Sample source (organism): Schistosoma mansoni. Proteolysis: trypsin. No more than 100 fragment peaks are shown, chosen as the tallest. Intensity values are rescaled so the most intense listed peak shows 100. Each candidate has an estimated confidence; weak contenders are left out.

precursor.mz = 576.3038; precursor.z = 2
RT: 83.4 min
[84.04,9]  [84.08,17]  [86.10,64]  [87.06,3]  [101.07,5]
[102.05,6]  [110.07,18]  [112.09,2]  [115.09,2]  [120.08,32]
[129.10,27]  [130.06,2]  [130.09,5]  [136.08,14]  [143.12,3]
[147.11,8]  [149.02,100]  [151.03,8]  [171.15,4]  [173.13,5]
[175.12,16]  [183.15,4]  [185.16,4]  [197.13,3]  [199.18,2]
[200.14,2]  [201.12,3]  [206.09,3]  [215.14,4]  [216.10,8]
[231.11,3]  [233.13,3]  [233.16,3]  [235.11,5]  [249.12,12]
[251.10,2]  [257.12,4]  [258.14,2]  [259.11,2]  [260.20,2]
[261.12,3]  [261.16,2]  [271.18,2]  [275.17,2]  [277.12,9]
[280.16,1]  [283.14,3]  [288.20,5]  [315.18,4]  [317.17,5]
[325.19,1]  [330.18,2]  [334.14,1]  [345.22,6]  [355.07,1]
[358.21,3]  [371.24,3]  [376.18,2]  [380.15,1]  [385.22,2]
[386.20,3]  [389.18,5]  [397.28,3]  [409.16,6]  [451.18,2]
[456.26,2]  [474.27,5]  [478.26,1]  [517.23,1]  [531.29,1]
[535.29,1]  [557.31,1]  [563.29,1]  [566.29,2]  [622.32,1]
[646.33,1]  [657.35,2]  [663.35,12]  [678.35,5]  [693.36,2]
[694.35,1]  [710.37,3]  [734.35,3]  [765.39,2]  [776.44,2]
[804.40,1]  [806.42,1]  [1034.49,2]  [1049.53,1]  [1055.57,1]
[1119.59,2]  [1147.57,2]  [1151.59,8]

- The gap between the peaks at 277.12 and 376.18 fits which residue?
  Delta = 99.06; match: valine (V) (residue mass 99.07).

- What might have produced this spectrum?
  EFVIPYQQK
Confidence in the match: 90%

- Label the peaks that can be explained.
  y1 (147.11); y2 (275.17); y4 (566.29); y5 (663.35); b2 (277.12); b3 (376.18); y1-18 (129.10); y1-17 (130.09); y2-17 (258.14); y3-18 (385.22); y3-17 (386.20); b2-18 (259.11); a1 (102.05); a2 (249.12); internal PYQ (389.18); imm. E-18 (84.04); imm. K-17 (84.08); imm. L/I (86.10); imm. Q (101.07); imm. F (120.08); imm. Y (136.08)

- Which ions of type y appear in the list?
  y1, y2, y4 and y5.

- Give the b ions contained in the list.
  b2 and b3.